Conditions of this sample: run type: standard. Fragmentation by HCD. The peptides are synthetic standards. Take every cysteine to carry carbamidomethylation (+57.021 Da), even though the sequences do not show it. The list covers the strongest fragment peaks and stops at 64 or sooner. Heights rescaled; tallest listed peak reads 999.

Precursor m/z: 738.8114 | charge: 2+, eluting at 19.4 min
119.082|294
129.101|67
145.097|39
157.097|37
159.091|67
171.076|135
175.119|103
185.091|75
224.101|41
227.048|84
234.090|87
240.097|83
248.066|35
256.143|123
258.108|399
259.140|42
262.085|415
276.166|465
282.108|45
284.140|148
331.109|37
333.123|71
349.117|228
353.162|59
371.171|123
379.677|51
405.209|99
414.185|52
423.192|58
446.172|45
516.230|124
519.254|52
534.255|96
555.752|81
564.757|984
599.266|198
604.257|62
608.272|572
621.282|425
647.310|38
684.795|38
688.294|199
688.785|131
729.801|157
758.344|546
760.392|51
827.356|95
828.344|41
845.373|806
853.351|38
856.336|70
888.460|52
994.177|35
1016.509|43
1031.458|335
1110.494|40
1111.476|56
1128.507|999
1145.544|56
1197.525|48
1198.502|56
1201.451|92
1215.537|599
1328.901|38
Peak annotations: 157.097: internal SP-28, 159.091: imm. W, 175.119: y1, 185.091: internal SP, 234.090: a2, 256.143: internal PW-28, 259.140: y2-17, 262.085: b2, 276.166: y2, 284.140: internal PW, 331.109: b3-18, 349.117: b3, 353.162: internal SPW-18, 371.171: internal SPW, 379.677: y6(2+), 405.209: y3, 414.185: y7-18(2+), 423.192: y7(2+), 446.172: b4, 516.230: y8(2+), 534.255: y4, 555.752: y9-18(2+), 564.757: y9(2+), 599.266: y10-18(2+), 604.257: y5-17, 608.272: y10(2+), 621.282: y5, 688.294: y11(2+), 729.801: precursor-18(2+), 758.344: y6, 827.356: y7-18, 828.344: y7-17, 845.373: y7, 856.336: b7, 1031.458: y8, 1110.494: y9-18, 1111.476: y9-17, 1128.507: y9, 1197.525: y10-18, 1198.502: y10-17, 1201.451: b10, 1215.537: y10
Sequences that fit:
#1 TCSPWSHSEETR	secure, 99%
Mods: only the fixed ones
Calculated mass: 1475.6099 Da
Cleavages seen: 11 of 11
Precursor neutral mass: 1475.608 Da
Order not fixed by the main ion series: none